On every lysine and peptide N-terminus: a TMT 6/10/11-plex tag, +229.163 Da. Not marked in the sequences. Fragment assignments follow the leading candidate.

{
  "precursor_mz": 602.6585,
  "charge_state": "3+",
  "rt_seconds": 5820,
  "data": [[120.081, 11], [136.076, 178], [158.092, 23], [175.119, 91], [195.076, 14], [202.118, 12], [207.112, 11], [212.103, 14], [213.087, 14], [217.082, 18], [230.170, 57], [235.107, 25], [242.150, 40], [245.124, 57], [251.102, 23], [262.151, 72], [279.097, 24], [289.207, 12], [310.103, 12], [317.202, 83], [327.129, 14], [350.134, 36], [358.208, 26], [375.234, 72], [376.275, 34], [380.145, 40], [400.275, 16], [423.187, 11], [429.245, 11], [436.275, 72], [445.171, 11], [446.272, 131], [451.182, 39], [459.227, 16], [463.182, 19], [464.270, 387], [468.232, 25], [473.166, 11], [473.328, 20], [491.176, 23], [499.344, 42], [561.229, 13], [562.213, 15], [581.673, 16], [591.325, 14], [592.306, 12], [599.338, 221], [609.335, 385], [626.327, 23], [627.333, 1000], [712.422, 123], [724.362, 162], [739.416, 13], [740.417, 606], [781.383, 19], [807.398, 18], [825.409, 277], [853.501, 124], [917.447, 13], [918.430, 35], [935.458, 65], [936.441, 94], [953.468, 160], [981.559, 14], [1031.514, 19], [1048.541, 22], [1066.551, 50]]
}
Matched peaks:
175.12,y1
262.15,y2
375.23,y3
446.27,y4
609.34,y5
724.36,y6
825.41,y7
953.47,y8
1066.55,y9
317.20,b1
464.27,b2
627.33,b3
740.42,b4
853.50,b5
981.56,b6
158.09,y1-NH3
245.12,y2-NH3
358.21,y3-NH3
429.25,y4-NH3
591.33,y5-H2O
592.31,y5-NH3
807.40,y7-H2O
935.46,y8-H2O
936.44,y8-NH3
468.23,y8-H2O++
1048.54,y9-H2O
289.21,a1
436.28,a2
599.34,a3
712.42,a4
207.11,int YA-CO
217.08,int TD
235.11,int YA
242.15,int LQ
251.10,int DY-CO
279.10,int DY
350.13,int DYA
380.15,int TDY
451.18,int TDYA
120.08,imm(F)
136.08,imm(Y)
230.17,intact tag
Candidate: SFYILQTDYAISR (99%)
Mods: only the fixed ones
Molecular formula: C81[13C]4H129N18[15N]O24
Cleavages seen: 12 of 12
Precursor neutral mass: 1804.954 Da

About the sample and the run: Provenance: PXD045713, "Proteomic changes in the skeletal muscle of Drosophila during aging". The analysed material came from Drosophila melanogaster. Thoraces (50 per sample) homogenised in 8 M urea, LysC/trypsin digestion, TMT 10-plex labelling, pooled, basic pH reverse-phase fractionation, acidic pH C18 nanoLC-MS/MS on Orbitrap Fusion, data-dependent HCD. The sample: run type: fraction series; strain: w1118; material: thorax (skeletal muscle), male; mixed conditions: age 1 week and 8 weeks; fraction: 7. The digesting enzyme was trypsin. The mass spectrometer used was Orbitrap Fusion, with HCD as the fragmentation method.